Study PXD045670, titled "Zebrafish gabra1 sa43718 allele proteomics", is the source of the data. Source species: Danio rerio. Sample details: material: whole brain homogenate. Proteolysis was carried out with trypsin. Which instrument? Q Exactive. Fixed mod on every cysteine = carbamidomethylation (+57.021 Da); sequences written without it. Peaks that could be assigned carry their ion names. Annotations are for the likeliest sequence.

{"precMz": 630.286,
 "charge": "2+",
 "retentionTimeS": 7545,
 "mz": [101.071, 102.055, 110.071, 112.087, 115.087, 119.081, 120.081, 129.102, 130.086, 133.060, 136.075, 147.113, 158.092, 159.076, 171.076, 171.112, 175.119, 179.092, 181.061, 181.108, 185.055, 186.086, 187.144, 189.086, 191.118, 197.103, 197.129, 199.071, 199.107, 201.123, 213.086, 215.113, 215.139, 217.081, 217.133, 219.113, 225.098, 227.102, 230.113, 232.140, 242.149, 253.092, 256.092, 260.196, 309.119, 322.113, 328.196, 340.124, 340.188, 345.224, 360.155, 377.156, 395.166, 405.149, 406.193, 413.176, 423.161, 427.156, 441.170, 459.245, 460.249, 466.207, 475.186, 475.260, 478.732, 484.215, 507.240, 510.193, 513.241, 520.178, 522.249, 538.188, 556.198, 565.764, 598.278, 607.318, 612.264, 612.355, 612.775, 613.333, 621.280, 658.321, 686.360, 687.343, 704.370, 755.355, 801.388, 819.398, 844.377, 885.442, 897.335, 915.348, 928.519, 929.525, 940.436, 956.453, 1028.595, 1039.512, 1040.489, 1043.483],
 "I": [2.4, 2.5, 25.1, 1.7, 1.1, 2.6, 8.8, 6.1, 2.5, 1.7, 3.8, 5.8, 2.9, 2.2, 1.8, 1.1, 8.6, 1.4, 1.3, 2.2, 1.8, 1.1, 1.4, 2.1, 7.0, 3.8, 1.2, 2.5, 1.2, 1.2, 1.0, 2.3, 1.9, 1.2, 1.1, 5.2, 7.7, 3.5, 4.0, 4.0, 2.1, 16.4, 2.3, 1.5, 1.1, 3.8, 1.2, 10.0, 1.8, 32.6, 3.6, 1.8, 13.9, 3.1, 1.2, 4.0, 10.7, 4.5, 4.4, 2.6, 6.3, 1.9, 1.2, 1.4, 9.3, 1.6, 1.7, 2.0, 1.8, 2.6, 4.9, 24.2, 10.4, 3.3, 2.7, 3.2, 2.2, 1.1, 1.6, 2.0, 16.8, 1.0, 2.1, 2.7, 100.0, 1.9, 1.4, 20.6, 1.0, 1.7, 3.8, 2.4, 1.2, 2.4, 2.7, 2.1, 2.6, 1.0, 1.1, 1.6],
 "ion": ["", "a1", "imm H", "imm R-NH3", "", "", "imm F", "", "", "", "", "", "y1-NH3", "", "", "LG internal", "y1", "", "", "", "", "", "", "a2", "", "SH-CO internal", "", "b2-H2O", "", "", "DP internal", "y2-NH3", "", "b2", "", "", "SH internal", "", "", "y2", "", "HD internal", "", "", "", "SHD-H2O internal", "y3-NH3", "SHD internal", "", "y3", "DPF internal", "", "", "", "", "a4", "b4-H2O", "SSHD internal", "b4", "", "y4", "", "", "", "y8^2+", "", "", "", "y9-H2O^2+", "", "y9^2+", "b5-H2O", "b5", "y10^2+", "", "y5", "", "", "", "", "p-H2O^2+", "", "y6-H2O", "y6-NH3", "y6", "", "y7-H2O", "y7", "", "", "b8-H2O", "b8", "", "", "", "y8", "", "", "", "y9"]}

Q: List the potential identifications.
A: ESSHDPFDLGR, 99%
Probable co-eluting peptide: AFVGQTFTSGDK/2 at m/z 629.31, with y1 147.113, b2 219.113, y4 406.193, y5 507.240, y7 755.355, y9 940.436